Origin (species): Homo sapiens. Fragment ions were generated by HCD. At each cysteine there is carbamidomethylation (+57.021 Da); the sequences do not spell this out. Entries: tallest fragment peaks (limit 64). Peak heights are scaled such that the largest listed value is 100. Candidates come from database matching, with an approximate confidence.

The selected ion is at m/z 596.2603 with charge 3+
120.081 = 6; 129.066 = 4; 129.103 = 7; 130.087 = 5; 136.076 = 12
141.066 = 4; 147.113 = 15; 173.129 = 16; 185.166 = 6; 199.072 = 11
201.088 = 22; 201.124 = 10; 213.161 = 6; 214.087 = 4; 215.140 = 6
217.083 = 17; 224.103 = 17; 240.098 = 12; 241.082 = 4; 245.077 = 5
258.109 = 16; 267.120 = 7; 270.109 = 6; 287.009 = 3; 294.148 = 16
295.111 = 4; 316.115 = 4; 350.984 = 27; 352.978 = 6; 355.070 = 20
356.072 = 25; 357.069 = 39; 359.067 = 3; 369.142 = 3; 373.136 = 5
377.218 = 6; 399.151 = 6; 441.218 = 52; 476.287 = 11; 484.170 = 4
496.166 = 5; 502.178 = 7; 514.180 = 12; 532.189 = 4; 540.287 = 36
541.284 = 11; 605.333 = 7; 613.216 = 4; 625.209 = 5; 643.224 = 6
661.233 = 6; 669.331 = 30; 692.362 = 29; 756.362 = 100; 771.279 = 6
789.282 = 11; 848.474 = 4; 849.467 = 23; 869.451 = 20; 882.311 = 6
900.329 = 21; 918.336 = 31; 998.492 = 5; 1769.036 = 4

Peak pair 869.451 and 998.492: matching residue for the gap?
The observed gap, 129.041, agrees with the residue mass of glutamate (E), 129.043.

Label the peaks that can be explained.
756.36 [y6] | 441.22 [y3] | 540.29 [y4] | 918.34 [b8] | 669.33 [y5] | 692.36 [y6-CH4SO] | 201.09 [int(AE)] | 900.33 [b8-H2O] | 869.45 [y7] | 217.08 [b2] | 294.15 [y2] | 258.11 [int(EQ)] | 173.13 [int(LS-CO)] | 147.11 [y1] | 240.10 [int(EQ-H2O)] | 514.18 [b5-H2O] | 476.29 [y4-CH4SO] | 199.07 [b2-H2O] | 789.28 [b7] | 201.12 [int(LS)] | 129.10 [y1-H2O] | 502.18 [int(EDEQ)] | 605.33 [y5-CH4SO] | 399.15 [b4-H2O] | 661.23 [b6] | 120.08 [F immonium] | 270.11 [b3-H2O] | 771.28 [b7-H2O] | 377.22 [y3-CH4SO] | 643.22 [b6-H2O] | 245.08 [int(ED)] | 998.49 [y8] | 373.14 [int(DEQ)] | 130.09 [y1-NH3] | 295.11 [int(FM[+15.9949])] | 532.19 [b5] | 316.12 [int(AED)]

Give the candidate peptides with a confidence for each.
ESAEDEQELSEVFM[+15.9949]K
Est. probability: 99%

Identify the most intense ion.
The m/z 756.362 peak is y6, meaning the last 6 residues (SEVFMK), charge 1+.

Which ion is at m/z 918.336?
The identity of the m/z 918.336 peak is b8: the first 8 residues (ESAEDEQE), charge 1+.